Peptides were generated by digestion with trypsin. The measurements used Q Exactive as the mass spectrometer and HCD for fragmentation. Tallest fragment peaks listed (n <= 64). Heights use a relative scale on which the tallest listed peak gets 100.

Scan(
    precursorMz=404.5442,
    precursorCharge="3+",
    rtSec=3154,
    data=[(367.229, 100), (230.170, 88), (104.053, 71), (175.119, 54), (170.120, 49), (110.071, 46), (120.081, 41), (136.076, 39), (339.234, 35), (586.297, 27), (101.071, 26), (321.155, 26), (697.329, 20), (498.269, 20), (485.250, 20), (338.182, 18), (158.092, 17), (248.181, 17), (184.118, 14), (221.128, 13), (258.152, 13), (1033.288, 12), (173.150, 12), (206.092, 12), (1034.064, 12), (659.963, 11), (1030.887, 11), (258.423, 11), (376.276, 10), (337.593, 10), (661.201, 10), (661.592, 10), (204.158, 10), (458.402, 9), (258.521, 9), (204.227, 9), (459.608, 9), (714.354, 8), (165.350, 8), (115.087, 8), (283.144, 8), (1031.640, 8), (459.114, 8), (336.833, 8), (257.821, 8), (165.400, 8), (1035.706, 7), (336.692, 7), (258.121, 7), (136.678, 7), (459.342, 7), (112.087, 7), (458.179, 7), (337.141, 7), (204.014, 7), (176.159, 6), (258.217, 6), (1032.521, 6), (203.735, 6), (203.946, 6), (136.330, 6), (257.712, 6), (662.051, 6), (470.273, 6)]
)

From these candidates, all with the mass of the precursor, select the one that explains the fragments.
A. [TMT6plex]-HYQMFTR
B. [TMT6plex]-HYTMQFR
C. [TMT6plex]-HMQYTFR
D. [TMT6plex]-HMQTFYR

It is D, [TMT6plex]-HMQTFYR. Totals of matched b and y ions: 3 for A, 3 for B, 6 for C and 8 for D.

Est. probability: 99%
Annotation: 101.071 [imm(Q)] | 104.053 [imm(M)] | 110.071 [imm(H)] | 112.087 [imm(R-NH3)] | 120.081 [imm(F)] | 136.076 [imm(Y)] | 158.092 [y1-NH3] | 175.119 [y1] | 184.118 [b1 2+] | 230.170 [tag ion] | 321.155 [y2-NH3] | 338.182 [y2] | 339.234 [a1] | 367.229 [b1] | 470.273 [a2] | 485.250 [y3] | 498.269 [b2] | 586.297 [y4] | 697.329 [y5-NH3] | 714.354 [y5]